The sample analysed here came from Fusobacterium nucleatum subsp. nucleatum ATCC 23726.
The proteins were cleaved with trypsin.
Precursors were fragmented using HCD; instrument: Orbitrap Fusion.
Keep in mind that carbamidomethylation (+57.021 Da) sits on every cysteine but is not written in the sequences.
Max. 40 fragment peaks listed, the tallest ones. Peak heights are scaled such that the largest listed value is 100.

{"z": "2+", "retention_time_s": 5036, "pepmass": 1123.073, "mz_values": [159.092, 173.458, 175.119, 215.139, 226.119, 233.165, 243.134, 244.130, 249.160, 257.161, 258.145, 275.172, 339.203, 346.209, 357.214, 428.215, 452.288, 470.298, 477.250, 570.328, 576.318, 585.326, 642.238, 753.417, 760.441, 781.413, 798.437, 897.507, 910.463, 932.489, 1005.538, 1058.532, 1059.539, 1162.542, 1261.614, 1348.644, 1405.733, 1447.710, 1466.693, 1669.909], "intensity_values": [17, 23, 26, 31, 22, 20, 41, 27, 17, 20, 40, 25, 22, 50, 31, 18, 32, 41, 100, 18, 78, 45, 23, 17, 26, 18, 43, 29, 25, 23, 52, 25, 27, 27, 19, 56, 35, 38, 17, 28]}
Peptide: LDKLDNVVSVDDGDAIVMAQK, probability 0.99
Elemental formula: C95H161N25O35S; Calculated mass: 2244.1308 Da; Share of listed intensity explained: 63%; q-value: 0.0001
Annotated peaks: 477.250 [y4+] | 576.318 [y5+] | 1348.644 [y13+] | 346.209 [y3+] | 585.326 [b5+] | 798.437 [b7+] | 470.298 [b4+] | 258.145 [y2-NH3+] | 1447.710 [y14+] | 452.288 [b4-H2O+] | 357.214 [b3+] | 897.507 [b8+] | 1162.542 [y11+] | 244.130 [internal-DK] | 760.441 [y7+] | 275.172 [y2+] | 932.489 [y9+] | 339.203 [b3-H2O+] | 257.161 [y2-H2O+] | 1261.614 [y12+] | 428.215 [internal-DNVV] | 781.413 [b7-NH3+]